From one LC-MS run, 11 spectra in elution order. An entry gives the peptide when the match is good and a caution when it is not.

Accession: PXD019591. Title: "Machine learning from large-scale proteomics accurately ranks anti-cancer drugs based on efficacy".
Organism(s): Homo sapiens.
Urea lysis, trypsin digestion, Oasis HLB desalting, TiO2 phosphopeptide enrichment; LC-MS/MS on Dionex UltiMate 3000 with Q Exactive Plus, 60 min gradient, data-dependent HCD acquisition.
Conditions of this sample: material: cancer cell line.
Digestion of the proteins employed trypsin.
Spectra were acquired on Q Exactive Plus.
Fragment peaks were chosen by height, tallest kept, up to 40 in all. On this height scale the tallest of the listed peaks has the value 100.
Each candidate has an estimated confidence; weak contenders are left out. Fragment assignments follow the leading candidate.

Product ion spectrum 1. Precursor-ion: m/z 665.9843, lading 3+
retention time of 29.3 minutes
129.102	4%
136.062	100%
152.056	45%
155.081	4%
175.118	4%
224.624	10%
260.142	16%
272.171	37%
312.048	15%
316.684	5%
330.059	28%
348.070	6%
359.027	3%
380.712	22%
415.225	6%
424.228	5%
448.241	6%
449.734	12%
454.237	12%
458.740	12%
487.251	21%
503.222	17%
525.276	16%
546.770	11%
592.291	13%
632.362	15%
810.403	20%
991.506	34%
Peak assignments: y1 +R at 175.118, y2 +P at 272.171, y9++ at 503.222, b4 at 448.241, b4++ at 224.624, b5++ +A at 260.142, b6 +L at 632.362, b6++ at 316.684, b7++ +Q at 380.712, b8++ +S at 424.228, b10 +SG at 991.506, y5-H3PO4 at 525.276, y8-H3PO4 at 810.403, y9-H3PO4++ at 454.237, b8-H2O++ at 415.225, b9-H2O++ at 458.740, b10-H2O++ at 487.251, int(GP) at 155.081
First choice: RGPHALQSSGPPSTPSS[+79.9663]PR
Probability correct: 0.90
Not ruled out: RGPHALQSSGPPSTPS[+79.9663]SPR 0.05

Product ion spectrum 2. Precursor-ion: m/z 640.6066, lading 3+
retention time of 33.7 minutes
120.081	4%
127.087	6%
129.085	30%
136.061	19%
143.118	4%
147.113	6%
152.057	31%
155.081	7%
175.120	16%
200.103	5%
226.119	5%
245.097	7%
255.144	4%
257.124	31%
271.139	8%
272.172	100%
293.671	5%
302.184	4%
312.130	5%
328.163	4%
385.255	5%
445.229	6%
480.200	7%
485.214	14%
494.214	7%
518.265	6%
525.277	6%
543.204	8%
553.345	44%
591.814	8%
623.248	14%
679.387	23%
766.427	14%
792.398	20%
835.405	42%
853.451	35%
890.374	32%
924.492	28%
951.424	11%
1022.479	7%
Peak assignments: y1 +R at 175.120, y2 +P at 272.172, y5 +PSS[+79.9663] at 623.248, y5++ at 312.130, y9++ at 543.204, b2 +GP at 155.081, b9 at 835.405, y2-NH3 at 255.144, y5-H3PO4 at 525.277, y8-H3PO4 at 890.374, y9-H3PO4++ at 494.214, a2 at 127.087
First choice: GPHALQSSGPPST[+79.9663]PSS[+79.9663]PR
Probability correct: 0.55
Not ruled out: GPHALQSSGPPS[+79.9663]TPSS[+79.9663]PR 0.25; something else 0.20

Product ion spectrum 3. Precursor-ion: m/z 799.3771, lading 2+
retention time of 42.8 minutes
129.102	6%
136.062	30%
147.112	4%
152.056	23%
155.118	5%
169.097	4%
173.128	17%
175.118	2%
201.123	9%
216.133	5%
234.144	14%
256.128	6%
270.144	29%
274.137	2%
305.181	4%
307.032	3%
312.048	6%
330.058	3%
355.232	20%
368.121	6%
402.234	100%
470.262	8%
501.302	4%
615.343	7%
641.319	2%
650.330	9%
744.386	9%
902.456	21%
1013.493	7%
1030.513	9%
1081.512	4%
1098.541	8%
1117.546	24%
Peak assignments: y1 +K at 147.112, y2 +S at 234.144, y3 +A at 305.181, y4 +P at 402.234, y5 +V at 501.302, y6 +N at 615.343, y7 +E at 744.386, y9 +SA at 902.456, y10 +Q at 1030.513, y11 +S at 1117.546, b2 +SI at 201.123, b3 +S[+79.9663] at 368.121, y1-H2O at 129.102, y2-H2O at 216.133, y10-NH3 at 1013.493, y13-H3PO4++ at 650.330, b3-H3PO4 at 270.144, b5-H3PO4 at 470.262, b11-H3PO4 at 1098.541, a2 at 173.128, int(PA) at 169.097, int(PAS) at 256.128
First choice: SIS[+79.9663]LSQSAENVPASK
Probability correct: 0.99

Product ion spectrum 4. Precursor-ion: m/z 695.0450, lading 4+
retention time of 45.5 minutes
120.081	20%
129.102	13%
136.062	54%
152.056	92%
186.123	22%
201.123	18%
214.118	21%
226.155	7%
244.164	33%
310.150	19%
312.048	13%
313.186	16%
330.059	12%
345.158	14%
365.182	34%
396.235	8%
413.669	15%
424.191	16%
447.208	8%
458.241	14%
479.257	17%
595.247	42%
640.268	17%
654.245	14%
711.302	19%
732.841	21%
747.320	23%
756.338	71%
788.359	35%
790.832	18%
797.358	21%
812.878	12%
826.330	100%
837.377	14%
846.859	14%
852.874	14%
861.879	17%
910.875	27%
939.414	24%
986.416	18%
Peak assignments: y2 +PK at 244.164, y5 +PSS[+79.9663] at 595.247, y7 +LE at 837.377, y12++ at 747.320, y13++ +S at 790.832, b3 +TAH at 310.150, b4 +N at 424.191, b6 +SE at 640.268, b7 +A at 711.302, b8 +D at 826.330, b8++ at 413.669, b9 +L at 939.414, y1-H2O at 129.102, y2-H2O at 226.155, y3-H3PO4 at 313.186, y15-H2O++ at 910.875, imm. F at 120.081
First choice: TAHNSEADLEESFNEHELEPSS[+79.9663]PK
Probability correct: 0.95

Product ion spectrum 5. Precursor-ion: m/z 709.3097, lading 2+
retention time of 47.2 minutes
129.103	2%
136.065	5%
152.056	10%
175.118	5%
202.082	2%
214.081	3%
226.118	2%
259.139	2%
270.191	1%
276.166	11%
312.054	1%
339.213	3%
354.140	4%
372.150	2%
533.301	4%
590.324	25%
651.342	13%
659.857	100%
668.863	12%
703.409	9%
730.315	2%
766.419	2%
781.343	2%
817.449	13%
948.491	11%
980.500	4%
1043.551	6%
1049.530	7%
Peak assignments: y1 +R at 175.118, y2 +T at 276.166, y5 +GSL at 533.301, y6 +G at 590.324, y7 +L at 703.409, y8 +N at 817.449, y9 +M at 948.491, y10 +T at 1049.530, y2-NH3 at 259.139, b3-H3PO4 at 214.081, b5-H3PO4 at 372.150, b8-H3PO4 at 730.315, int(GGS) at 202.082
First choice: SGS[+79.9663]GTMNLGGSLTR
Probability correct: 0.60
Not ruled out: S[+79.9663]GSGTMNLGGSLTR 0.35

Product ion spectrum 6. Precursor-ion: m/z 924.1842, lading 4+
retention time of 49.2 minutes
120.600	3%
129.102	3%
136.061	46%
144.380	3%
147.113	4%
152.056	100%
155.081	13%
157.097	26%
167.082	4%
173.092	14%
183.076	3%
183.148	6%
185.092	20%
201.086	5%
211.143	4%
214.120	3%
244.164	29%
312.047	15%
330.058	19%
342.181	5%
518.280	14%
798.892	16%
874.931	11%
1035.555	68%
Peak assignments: y1 +K at 147.113, y2 +P at 244.164, y9 at 1035.555, y9++ at 518.280, b2 +EA at 201.086, y1-H2O at 129.102, b2-H2O at 183.076, a2 at 173.092, int(PLM) at 342.181
First choice: EAPS[+79.9663]PLMIHSPQM[+15.9949]SQFQSLTHQSPPQQNVQPK
Probability correct: 0.15
Not ruled out: EAPS[+79.9663]PLM[+15.9949]IHSPQMSQFQSLTHQSPPQQNVQPK 0.15; EAPSPLM[+15.9949]IHS[+79.9663]PQMSQFQSLTHQSPPQQNVQPK 0.10; EAPSPLM[+15.9949]IHSPQMSQFQSLTHQS[+79.9663]PPQQNVQPK 0.10; something else 0.50

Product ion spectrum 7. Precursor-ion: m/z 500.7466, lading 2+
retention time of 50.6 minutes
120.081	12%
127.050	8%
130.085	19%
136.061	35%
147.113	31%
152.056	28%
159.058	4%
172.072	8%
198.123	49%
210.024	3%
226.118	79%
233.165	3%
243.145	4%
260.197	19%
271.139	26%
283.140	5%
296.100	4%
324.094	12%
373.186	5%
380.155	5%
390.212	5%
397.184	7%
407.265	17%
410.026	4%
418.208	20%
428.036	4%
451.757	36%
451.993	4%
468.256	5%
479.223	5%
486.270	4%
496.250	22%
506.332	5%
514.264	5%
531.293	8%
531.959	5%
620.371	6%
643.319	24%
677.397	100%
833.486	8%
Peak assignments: y1 +K at 147.113, y2 +I at 260.197, y3 +F at 407.265, y4 +V at 506.332, y5 +N at 620.371, y6 +G at 677.397, y8 +GV at 833.486, b3 +S[+79.9663]GV at 324.094, y1-NH3 at 130.085, b2-H3PO4 at 127.050, b3-H3PO4 at 226.118, b4-H3PO4 at 283.140, b5-H3PO4 at 397.184, b6-H3PO4 at 496.250, b7-H3PO4 at 643.319, a3 at 296.100, precursor-H3PO4++ at 451.757, int(GN) at 172.072, int(VGN) at 271.139, int(GNVF) at 418.208, imm. F at 120.081
First choice: S[+79.9663]GVGNVFIK
Probability correct: 0.99

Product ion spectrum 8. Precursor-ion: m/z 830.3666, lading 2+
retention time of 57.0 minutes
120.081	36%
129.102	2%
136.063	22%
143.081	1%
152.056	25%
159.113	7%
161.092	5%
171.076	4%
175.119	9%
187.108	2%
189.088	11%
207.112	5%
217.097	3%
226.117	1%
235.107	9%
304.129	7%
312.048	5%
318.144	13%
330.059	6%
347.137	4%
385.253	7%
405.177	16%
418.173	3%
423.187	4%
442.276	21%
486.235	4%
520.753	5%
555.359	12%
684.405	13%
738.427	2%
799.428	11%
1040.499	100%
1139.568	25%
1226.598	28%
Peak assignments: y1 +R at 175.119, y3 +PI at 385.253, y4 +G at 442.276, y5 +L at 555.359, y6 +E at 684.405, y7 +D at 799.428, b2 +TS at 189.088, b4 +FS at 423.187, y10-H3PO4 at 1040.499, y10-H3PO4++ at 520.753, y11-H3PO4 at 1139.568, y12-H3PO4 at 1226.598, b2-H2O at 171.076, b3-H2O at 318.144, b4-H2O at 405.177, a2 at 161.092, int(SV-CO) at 159.113, int(SV) at 187.108, int(SF-CO) at 207.112, int(SF-H2O) at 217.097, int(SF) at 235.107, imm. F at 120.081
First choice: TSFSVGS[+79.9663]DDELGPIR
Probability correct: 0.99

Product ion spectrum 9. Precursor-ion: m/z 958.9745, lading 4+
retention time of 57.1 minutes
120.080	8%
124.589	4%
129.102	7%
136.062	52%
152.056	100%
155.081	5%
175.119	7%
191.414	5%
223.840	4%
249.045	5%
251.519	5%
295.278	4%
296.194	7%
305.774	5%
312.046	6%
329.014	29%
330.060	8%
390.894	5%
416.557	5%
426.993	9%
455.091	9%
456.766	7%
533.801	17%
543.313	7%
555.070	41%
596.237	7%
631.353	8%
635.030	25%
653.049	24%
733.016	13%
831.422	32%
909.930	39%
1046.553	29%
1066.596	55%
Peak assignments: y1 +R at 175.119, y5 at 631.353, y8++ +PLA at 456.766, y10 +PG at 1066.596, y10++ at 533.801, y16++ at 831.422, b3-H2O at 296.194
First choice: VTLEGPSATAPASS[+79.9663]PGLAKPQMPPGPC[+57.0215]SPGPLAQLQSR
Probability correct: 0.30
Not ruled out: VTLEGPS[+79.9663]ATAPASSPGLAKPQMPPGPC[+57.0215]SPGPLAQLQSR 0.10; VTLEGPSATAPAS[+79.9663]SPGLAKPQMPPGPC[+57.0215]SPGPLAQLQSR 0.05; VTLEGPSAT[+79.9663]APASSPGLAKPQMPPGPC[+57.0215]SPGPLAQLQSR 0.05; something else 0.50

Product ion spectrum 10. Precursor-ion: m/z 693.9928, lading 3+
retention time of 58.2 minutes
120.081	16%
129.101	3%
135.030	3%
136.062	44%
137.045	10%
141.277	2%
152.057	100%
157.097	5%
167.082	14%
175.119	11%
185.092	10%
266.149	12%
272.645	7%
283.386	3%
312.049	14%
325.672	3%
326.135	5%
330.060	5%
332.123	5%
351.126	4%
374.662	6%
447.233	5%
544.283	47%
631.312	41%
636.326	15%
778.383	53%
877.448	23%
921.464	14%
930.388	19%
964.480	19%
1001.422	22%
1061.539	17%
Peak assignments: y1 +R at 175.119, y4 +TGN at 447.233, y5 +P at 544.283, y5++ at 272.645, y6 +S at 631.312, y7 +F at 778.383, y8 +V at 877.448, y9 +S at 964.480, y10 +P at 1061.539, b8-H2O at 930.388, b9-H3PO4 at 921.464, b9-H2O at 1001.422, int(PS-CO) at 157.097, int(PS-H2O) at 167.082, int(PS) at 185.092, imm. F at 120.081
First choice: [-17.0265]-QAPFRS[+79.9663]PTAPSVFSPTGNR
Probability correct: 0.85
Not ruled out: something else 0.15

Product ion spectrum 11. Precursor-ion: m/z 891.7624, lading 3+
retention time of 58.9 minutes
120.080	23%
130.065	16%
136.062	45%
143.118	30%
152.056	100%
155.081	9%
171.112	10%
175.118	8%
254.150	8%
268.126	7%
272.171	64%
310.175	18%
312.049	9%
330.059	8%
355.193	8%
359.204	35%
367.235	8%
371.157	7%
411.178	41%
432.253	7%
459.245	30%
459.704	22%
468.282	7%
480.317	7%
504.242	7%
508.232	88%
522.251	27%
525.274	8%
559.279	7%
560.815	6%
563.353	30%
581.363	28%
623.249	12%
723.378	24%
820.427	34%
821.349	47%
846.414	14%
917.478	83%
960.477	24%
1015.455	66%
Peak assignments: y1 +R at 175.118, y3 +PS at 359.204, y7 at 821.349, y7++ at 411.178, y8++ +P at 459.704, y9 +P at 1015.455, y9++ at 508.232, b4 at 355.193, b5 +L at 468.282, b6 +L at 581.363, y7-H3PO4 at 723.378, y8-H3PO4 at 820.427, y9-H3PO4 at 917.478, y9-H3PO4++ at 459.245, b6-H2O at 563.353, a2 at 171.112, int(PG) at 155.081, int(PGV) at 254.150, int(PGVLL) at 480.317, imm. F at 120.080
First choice: TPGVLLPGAGGAAGFGM[+15.9949]TSPPPPTS[+79.9663]PSR
Probability correct: 0.80
Not ruled out: TPGVLLPGAGGAAGFGM[+15.9949]TSPPPPT[+79.9663]SPSR 0.10